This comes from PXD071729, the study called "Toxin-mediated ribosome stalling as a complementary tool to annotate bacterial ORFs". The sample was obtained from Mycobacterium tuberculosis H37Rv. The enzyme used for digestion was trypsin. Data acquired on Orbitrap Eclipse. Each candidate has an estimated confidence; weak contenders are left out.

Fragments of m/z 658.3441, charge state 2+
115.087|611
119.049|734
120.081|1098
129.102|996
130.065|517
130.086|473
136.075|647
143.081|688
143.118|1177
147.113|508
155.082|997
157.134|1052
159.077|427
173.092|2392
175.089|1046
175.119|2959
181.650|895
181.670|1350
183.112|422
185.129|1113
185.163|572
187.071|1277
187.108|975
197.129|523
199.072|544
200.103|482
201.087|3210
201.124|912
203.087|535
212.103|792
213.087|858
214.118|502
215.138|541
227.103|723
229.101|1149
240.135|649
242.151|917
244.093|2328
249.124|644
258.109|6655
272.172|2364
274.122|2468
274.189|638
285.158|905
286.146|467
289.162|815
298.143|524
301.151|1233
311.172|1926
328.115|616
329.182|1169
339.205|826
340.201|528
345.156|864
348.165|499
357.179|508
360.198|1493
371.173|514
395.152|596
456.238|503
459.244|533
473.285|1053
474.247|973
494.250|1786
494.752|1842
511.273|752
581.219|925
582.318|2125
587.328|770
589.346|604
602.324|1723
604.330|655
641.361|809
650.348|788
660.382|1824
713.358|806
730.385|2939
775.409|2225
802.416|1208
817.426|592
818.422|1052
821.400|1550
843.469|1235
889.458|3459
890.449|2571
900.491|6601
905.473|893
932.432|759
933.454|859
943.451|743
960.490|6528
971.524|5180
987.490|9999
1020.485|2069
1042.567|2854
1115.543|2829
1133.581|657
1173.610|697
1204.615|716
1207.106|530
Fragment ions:
- y1 +R, 175.119
- y3 +GG, 289.162
- y4 +A, 360.198
- y5 +I, 473.285
- y6 +E, 602.324
- y7 +Q, 730.385
- y8 +L, 843.469
- y9 +G, 900.491
- y10 +A, 971.524
- y11 +A, 1042.567
- y12 +M, 1173.610
- b2 +AA, 143.081
- b3 +M, 274.122
- b4 +A, 345.156
- y7-NH3, 713.358
- y7-NH3++, 357.179
- a2, 115.087
- internal-AAG, 200.103
- internal-AGL, 242.151
Interpretation: AAMAAGLQEIAGGR
Confidence: very strong, 99%
Molecular formula: C54H94N18O18S
Theoretical neutral mass: 1314.6714 Da
Protein's organism: Mycobacterium tuberculosis
Precursor neutral mass: 1314.674 Da
Order not shown by the fragments: none